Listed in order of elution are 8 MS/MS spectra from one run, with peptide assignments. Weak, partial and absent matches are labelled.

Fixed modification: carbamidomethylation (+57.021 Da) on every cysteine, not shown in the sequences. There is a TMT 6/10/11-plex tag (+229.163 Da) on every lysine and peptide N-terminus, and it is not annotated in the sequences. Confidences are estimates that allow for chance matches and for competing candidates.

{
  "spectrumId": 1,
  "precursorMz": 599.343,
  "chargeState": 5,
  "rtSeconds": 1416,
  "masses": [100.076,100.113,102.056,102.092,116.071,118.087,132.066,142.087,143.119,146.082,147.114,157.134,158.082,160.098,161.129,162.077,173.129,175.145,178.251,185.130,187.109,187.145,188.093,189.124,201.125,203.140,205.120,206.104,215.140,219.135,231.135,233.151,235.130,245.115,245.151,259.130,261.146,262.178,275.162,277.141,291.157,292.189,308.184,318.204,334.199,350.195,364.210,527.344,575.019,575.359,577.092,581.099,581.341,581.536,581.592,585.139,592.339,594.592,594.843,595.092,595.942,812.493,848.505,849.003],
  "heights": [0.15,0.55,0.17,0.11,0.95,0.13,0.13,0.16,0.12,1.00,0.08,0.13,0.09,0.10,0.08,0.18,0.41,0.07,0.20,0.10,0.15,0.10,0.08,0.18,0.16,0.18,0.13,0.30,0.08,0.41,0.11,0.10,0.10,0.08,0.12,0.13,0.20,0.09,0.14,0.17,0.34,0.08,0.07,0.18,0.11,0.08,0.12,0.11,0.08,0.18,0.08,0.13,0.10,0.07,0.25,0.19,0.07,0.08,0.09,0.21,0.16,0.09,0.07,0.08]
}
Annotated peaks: no ion series assigned
What it could be: no confident match

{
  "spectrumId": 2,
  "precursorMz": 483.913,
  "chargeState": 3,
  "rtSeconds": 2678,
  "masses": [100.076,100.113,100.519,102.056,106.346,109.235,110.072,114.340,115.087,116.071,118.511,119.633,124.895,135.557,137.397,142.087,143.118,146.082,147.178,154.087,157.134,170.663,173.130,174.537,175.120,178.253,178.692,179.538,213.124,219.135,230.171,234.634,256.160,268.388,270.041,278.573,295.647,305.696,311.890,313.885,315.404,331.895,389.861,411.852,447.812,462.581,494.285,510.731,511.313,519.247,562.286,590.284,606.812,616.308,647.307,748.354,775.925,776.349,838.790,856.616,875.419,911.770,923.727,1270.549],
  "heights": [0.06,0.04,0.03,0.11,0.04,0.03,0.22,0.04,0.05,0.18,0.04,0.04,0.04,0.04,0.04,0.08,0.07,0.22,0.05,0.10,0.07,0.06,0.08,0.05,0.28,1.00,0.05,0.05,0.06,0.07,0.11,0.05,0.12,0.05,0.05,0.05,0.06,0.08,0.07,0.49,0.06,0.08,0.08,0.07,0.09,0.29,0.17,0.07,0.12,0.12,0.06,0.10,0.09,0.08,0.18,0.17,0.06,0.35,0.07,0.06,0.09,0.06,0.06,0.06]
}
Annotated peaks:
ion	m/z
b5+	776.349
parent-CH4SO+++	462.581
y1+	175.120
b4+	647.307
a5+	748.354
y4-CH4SO+	511.313
b2+	519.247
whole tag	230.171
immonium E	102.056
b3+	590.284
b6+	875.419
a3+	562.286
What it could be: {"ECAGEVPM(ox)RR": "75%"}

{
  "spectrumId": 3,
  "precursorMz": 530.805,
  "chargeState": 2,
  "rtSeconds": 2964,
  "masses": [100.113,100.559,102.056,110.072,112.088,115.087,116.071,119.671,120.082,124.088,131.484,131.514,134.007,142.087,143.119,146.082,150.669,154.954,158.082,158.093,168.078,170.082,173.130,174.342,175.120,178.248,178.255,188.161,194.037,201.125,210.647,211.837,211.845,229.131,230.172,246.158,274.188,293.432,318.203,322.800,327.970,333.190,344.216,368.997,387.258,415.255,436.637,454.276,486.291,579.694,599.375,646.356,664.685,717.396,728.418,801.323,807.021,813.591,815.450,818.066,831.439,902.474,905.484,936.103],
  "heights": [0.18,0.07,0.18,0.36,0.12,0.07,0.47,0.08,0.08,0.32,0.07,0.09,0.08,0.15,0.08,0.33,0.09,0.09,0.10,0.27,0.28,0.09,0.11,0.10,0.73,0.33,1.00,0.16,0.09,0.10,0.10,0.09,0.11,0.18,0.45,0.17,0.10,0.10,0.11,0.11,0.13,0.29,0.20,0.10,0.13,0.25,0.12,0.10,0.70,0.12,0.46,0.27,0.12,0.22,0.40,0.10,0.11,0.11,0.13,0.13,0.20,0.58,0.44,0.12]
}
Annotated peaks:
ion	m/z
y1+	175.120
b3+	486.291
whole tag	230.172
b5+	728.418
y3+	333.190
y1-NH3+	158.093
y6+	646.356
b2+	415.255
y7+	717.396
b1+	344.216
y2-NH3+	229.131
immonium E	102.056
y2+	246.158
b6+	815.450
a2+	387.258
immonium R-NH3	112.088
What it could be: {"NAAEISAR": "80%"}

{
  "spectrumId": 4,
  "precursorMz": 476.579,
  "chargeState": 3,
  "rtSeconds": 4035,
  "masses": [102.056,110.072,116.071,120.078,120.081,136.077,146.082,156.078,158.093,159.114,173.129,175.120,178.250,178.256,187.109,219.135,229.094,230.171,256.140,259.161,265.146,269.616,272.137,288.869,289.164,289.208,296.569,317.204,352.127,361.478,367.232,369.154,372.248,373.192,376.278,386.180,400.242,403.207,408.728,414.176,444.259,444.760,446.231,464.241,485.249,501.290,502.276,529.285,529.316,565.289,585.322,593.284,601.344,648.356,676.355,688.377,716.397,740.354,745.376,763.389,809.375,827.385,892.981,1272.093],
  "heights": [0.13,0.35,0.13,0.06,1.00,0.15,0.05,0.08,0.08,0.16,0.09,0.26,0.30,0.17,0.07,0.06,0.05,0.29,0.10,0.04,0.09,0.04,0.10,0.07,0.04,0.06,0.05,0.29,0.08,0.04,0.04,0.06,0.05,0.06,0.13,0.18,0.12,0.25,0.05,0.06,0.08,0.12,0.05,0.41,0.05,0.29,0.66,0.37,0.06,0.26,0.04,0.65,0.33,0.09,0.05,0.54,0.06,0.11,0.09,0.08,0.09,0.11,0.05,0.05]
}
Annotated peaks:
ion	m/z
immonium F	120.081
y4+	502.276
b3+	593.284
y6+	688.377
b2+	464.241
b3-CH4SO+	529.285
y5+	601.344
whole tag	230.171
b1+	317.204
a3+	565.289
y1+	175.120
y3+	403.207
y3-NH3+	386.180
internal SV-CO	159.114
immonium E	102.056
b2-CH4SO+	400.242
b4+	740.354
b5+	827.385
y2-NH3+	272.137
b5-H2O+	809.375
b5-CH4SO+	763.389
y1-NH3+	158.093
internal SV	187.109
a1+	289.208
b4-CH4SO+	676.355
y4-NH3+	485.249
b2-H2O+	446.231
internal NN	229.094
y2+	289.164
What it could be: {"SM(ox)EFSVVNNR": "99%"}
Protein match: Uncharacterized protein (Dhaf_0276, B8G0S5)

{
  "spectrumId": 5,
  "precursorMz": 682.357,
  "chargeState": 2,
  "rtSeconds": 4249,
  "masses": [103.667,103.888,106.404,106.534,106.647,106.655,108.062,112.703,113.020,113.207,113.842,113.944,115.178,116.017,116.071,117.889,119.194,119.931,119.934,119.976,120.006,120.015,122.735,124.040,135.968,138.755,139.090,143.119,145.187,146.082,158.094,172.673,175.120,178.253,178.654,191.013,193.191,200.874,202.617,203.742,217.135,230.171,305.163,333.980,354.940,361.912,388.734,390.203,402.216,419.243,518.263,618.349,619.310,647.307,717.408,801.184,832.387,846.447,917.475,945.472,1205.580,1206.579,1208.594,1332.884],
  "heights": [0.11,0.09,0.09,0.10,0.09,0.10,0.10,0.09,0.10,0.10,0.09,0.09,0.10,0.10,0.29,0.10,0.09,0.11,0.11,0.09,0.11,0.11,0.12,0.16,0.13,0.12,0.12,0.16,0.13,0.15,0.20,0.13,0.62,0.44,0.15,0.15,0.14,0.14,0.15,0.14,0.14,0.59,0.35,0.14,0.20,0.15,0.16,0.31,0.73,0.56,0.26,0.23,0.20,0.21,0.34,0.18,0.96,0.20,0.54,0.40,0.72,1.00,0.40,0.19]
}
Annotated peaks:
ion	m/z
b5+	832.387
y3-NH3+	402.216
y1+	175.120
whole tag	230.171
y3+	419.243
a6+	917.475
b6+	945.472
y2-NH3+	305.163
y6+	717.408
b1+	390.203
b2+	518.263
b3+	647.307
y1-NH3+	158.094
a3+	619.310
y7+	846.447
What it could be: {"CQEQGIPFR": "85%"}
Protein match: UDP-N-acetylenolpyruvoylglucosamine reductase (murB, B8FT55)

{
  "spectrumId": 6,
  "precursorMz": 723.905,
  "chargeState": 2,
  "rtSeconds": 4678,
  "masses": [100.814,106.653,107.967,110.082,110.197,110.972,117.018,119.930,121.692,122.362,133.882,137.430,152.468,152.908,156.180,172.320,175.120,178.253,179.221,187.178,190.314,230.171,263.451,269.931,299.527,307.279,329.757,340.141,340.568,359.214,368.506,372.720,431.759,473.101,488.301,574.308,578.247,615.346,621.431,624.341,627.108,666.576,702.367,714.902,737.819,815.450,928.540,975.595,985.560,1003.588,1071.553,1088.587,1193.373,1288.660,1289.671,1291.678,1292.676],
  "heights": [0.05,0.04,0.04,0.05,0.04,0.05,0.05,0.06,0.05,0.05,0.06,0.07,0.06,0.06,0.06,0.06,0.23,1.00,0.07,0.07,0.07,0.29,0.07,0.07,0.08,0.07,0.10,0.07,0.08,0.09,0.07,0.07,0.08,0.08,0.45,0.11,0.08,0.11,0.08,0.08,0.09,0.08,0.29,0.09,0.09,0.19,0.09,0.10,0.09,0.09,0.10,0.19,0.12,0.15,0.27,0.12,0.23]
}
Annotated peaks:
ion	m/z
b4+	702.367
whole tag	230.171
y1+	175.120
b5+	815.450
y9+	1088.587
b3+	574.308
b7-NH3+	1071.553
b6+	928.540
parent-H2O++	714.902
b1+	359.214
What it could be: {"ENTQIICIAR": "80%"}

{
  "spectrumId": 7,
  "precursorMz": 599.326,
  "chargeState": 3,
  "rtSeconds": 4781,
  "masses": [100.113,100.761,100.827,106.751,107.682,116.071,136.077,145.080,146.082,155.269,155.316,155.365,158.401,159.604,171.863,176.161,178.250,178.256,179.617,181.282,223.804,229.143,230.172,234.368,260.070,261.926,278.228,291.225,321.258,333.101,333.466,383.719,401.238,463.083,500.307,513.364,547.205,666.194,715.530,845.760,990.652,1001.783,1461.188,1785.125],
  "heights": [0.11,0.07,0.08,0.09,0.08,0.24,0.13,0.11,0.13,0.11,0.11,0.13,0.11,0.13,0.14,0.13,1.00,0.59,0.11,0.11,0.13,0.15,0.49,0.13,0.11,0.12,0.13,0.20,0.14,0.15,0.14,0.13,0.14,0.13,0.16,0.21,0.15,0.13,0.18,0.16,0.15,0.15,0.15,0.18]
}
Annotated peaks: no ion series assigned
What it could be: no confident match

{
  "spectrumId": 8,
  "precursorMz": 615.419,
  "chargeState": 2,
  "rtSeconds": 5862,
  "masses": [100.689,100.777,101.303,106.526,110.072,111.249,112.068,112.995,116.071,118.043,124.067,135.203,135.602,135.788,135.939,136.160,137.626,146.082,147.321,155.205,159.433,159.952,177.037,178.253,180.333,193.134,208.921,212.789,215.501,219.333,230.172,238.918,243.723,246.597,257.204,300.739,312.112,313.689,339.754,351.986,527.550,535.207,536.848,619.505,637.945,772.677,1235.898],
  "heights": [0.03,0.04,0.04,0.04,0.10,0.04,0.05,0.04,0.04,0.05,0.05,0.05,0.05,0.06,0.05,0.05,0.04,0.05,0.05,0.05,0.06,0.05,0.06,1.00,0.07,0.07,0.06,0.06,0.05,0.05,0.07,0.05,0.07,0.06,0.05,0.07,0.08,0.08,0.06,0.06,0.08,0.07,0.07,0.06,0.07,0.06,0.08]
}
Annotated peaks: no ion series assigned
What it could be: none found

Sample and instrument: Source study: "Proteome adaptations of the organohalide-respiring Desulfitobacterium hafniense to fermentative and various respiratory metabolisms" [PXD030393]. organism=Desulfitobacterium hafniense DCB-2. enzyme=trypsin. MS/MS on Orbitrap Fusion Lumos, fragmentation by HCD.